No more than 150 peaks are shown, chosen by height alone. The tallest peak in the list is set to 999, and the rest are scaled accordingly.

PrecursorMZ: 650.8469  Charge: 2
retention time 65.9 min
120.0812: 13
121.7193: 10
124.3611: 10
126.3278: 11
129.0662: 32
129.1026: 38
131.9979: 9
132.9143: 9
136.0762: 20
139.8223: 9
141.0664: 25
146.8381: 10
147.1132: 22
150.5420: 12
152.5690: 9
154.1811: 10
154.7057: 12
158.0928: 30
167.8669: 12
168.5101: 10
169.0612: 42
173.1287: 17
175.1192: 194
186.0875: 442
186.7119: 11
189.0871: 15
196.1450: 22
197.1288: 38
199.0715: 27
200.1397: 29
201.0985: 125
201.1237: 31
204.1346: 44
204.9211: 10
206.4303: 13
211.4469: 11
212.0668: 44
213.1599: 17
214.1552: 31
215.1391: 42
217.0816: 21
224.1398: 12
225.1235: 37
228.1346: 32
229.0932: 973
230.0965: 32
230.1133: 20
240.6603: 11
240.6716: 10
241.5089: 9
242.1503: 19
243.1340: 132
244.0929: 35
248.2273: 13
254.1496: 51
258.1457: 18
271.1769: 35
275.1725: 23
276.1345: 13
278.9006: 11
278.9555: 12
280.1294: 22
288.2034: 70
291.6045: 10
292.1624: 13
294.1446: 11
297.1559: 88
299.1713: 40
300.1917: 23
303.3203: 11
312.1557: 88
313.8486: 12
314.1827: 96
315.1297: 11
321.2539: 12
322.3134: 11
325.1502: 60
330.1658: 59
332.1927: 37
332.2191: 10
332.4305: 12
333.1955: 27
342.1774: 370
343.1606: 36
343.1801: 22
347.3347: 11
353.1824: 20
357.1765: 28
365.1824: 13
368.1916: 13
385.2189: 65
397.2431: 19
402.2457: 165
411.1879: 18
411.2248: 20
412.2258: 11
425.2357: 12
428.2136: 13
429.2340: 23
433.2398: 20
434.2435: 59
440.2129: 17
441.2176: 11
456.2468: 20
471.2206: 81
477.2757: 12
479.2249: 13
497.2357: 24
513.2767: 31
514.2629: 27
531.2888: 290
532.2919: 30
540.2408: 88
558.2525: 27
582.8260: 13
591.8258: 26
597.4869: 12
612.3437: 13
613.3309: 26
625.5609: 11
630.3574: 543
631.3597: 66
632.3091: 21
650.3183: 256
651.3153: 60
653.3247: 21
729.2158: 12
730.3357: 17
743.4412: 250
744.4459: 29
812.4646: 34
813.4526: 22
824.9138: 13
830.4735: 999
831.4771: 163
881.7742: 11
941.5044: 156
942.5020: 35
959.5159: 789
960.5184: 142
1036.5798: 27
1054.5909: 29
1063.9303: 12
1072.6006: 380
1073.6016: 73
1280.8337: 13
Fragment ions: 175.1192 [y1 +R], 288.2034 [y2 +I], 402.2457 [y3 +N], 531.2888 [y4 +E], 630.3574 [y5 +V], 743.4412 [y6 +I], 830.4735 [y7 +S], 959.5159 [y8 +E], 1072.6006 [y9 +L], 229.0932 [b2 +(+43.01)-GQ], 342.1774 [b3 +L], 471.2206 [b4 +E], 558.2525 [b5 +S], 158.0928 [y1-NH3], 271.1769 [y2-NH3], 385.2189 [y3-NH3], 513.2767 [y4-H2O], 514.2629 [y4-NH3], 612.3437 [y5-H2O], 613.3309 [y5-NH3], 812.4646 [y7-H2O], 813.4526 [y7-NH3], 941.5044 [y8-H2O], 1054.5909 [y9-H2O], 591.8258 [y10-H2O++], 212.0668 [b2-NH3], 325.1502 [b3-NH3], 540.2408 [b5-H2O], 653.3247 [b6-H2O], 201.0985 [a2], 314.1827 [a3], 173.1287 [int SI-CO], 189.0871 [int ES-CO], 199.0715 [int ES-H2O], 200.1397 [int NI-CO], 201.1237 [int SI], 213.1599 [int IV], 214.1552 [int QL-CO], 215.1391 [int LE-CO], 217.0816 [int ES], 225.1235 [int LE-H2O], 228.1346 [int NI], 242.1503 [int QL], 243.1340 [int LE], 244.0929 [int EN], 300.1917 [int SIV], 312.1557 [int LES-H2O], 330.1658 [int LES], 343.1606 [int VEN], 357.1765 [int ENI], 429.2340 [int ESIV], 456.2468 [int IVEN], 230.0965 [b2 isotope], 343.1801 [b3 isotope], 532.2919 [y4 isotope], 631.3597 [y5 isotope], 744.4459 [y6 isotope], 831.4771 [y7 isotope], 942.5020 [y8-H2O isotope], 960.5184 [y8 isotope], 1073.6016 [y9 isotope]
Call: (+43.01)-GQLESIVENIR (confident, 99%)
Mods: carbamylation on the N-terminus | Molecular formula: C54H93N17O20 | Share of listed intensity explained: 77% | Backbone bonds with an ion: 9 of 10 | Protein: ATP-dependent 6-phosphofructokinase, liver type (PFKL, P17858) | Residues the ladder does not order: G1-Q2

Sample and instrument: The biological material was derived from Homo sapiens. Sample conditions: clinical group: histologically normal; time: adult; material: monocytes; extract: basic reversed-phase peptide fractionation; method: basic reversed-phase fractionation, LTQ Orbitrap Elite; fraction: 10. Cleavage enzyme: trypsin. Ions fragmented via HCD.